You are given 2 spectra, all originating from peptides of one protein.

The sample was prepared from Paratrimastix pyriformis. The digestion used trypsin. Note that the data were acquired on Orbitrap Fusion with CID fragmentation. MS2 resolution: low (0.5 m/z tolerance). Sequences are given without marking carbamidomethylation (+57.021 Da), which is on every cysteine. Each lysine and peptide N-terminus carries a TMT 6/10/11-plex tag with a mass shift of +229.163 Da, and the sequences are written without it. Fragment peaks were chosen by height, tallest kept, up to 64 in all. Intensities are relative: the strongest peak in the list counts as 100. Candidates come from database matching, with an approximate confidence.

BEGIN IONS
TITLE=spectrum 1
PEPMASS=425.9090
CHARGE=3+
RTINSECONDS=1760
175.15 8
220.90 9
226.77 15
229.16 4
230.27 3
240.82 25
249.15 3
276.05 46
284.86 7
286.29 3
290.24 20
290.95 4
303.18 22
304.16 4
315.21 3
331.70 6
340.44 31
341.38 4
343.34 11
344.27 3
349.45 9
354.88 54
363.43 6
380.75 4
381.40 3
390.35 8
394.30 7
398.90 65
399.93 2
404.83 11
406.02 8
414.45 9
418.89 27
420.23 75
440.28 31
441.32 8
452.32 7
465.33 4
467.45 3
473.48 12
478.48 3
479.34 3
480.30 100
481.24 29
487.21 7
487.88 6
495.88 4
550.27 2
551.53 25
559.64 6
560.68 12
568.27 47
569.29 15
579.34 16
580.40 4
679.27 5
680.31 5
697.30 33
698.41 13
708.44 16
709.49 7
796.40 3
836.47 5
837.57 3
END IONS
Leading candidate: LHVEQHQR
Match probability: 0.99
Other possibilities: none
Identified fragments: 175.15 y1 | 220.90 y3++ | 240.82 b2++ | 290.24 b3++ | 303.18 y2 | 315.21 a1 | 343.34 b1 | 349.45 y5++ | 354.88 b4++ | 398.90 y6++ | 418.89 b5++ | 420.23 precursor-H2O+++ | 440.28 y3 | 441.32 y3 isotope | 452.32 a2 | 480.30 b2 | 481.24 b2 isotope | 551.53 b7++ | 568.27 y4 | 569.29 y4 isotope | 579.34 b3 | 580.40 b3 isotope | 679.27 y5-H2O | 697.30 y5 | 698.41 y5 isotope | 708.44 b4 | 709.49 b4 isotope | 796.40 y6 | 836.47 b5 | 837.57 b5 isotope

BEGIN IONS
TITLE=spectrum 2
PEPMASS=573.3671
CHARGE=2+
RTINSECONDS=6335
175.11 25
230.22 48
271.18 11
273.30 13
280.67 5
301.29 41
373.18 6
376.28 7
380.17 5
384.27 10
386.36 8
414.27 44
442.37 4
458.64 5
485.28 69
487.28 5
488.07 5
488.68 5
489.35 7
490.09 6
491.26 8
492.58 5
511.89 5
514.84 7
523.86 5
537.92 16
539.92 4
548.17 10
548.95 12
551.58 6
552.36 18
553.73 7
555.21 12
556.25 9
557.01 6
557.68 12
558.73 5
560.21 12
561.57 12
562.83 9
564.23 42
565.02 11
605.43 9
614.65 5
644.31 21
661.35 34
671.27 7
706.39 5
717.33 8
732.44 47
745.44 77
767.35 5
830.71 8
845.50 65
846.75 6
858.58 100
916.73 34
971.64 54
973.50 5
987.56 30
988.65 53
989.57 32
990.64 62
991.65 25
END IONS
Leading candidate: ALAPYLLR
Match probability: 0.99
Other possibilities: none
Identified fragments: 175.11 y1 | 271.18 y2-NH3 | 273.30 a1 | 301.29 b1 | 384.27 y3-NH3 | 386.36 a2 | 414.27 b2 | 485.28 b3 | 644.31 y5-NH3 | 661.35 y5 | 732.44 y6 | 745.44 b5 | 845.50 y7 | 858.58 b6 | 971.64 b7

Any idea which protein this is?
VPS13-like middle region domain-containing protein (PAPYR_8520, A0ABQ8UDX8).